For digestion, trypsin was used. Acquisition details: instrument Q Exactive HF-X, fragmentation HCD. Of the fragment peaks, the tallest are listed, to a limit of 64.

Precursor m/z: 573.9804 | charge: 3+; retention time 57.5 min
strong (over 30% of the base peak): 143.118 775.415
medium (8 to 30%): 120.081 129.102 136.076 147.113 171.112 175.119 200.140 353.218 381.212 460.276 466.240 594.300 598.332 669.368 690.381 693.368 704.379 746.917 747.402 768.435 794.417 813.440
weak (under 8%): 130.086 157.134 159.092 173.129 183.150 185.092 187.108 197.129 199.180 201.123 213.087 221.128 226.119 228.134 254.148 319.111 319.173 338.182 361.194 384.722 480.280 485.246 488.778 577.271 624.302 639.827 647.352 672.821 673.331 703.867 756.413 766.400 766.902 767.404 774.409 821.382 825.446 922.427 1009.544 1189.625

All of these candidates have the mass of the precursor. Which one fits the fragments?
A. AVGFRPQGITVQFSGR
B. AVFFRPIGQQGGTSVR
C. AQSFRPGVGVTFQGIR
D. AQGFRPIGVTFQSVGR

Answer: A (AVGFRPQGITVQFSGR).

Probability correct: 99%
Annotation: {"immonium F": 120.081, "a(2)": 143.118, "b(2)": 171.112, "internal-TV-28": 173.129, "y(1)": 175.119, "a(3)": 200.140, "internal-TV": 201.123, "internal-PQ": 226.119, "b(3)": 228.134, "y(3)": 319.173, "y(6)-18^2+": 338.182, "y(4)": 466.240, "y(5)-17": 577.271, "y(5)": 594.300, "y(6)": 693.368, "b(7)": 756.413, "y(14)-18^2+": 766.400, "y(14)-17^2+": 766.902, "y(14)-17^2+ isotope": 767.404, "y(14)^2+": 775.415, "y(7)": 794.417, "b(8)": 813.440, "y(11)": 1189.625}